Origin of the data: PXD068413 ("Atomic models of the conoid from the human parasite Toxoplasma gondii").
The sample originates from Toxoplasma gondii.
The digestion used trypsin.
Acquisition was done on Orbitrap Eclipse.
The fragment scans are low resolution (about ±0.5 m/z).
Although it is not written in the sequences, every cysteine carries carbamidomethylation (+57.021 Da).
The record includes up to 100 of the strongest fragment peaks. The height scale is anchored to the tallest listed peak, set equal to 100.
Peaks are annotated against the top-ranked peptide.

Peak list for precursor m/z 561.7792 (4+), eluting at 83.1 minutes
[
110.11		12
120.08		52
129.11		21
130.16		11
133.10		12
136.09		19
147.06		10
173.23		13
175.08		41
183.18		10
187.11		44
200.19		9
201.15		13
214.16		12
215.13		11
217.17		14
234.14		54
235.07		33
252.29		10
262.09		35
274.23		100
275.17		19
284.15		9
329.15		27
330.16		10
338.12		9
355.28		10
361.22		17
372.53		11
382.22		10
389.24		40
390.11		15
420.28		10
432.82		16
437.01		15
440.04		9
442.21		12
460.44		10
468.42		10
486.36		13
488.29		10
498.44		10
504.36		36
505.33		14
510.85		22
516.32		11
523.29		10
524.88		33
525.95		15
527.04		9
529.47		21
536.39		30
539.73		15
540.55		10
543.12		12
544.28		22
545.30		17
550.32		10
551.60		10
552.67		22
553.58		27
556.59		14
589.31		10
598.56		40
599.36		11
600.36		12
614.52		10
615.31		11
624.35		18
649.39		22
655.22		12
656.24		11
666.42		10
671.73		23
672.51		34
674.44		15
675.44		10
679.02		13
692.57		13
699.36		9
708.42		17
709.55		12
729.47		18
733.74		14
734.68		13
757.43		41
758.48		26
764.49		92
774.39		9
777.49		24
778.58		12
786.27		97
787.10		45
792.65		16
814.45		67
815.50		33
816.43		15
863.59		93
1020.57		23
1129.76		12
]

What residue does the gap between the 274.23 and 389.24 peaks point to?
Gap of 115.01 observed, consistent with residue mass 115.03 for aspartate (D).

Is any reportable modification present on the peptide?
No modifications to list.

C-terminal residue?
Arginine [R].

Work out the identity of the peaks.
175.08: y1 +R
274.23: y2 +V
389.24: y3 +D
504.36: y4 +D
674.44: y6 +LG
329.15: b3 +DVN
442.21: b4 +L
699.36: b6 +KE
814.45: b7 +D
524.88: b9²⁺ +PH
598.56: b10²⁺ +F
786.27: b13²⁺ +FLD
544.28: y5-NH3
187.11: a2
110.11: immonium H
120.08: immonium F
390.11: y3 isotope
505.33: y4 isotope
815.50: b7 isotope

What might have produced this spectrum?
- DVNLKEDPHFFLDLGDDVR	near certain

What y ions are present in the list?
y1, y2, y3, y4 and y6.

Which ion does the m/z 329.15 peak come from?
The identity of the m/z 329.15 peak is b3: the first 3 residues (DVN), charge 1+.

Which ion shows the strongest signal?
For m/z 274.23, the assignment is y2: the last 2 residues (VR), charge 1+.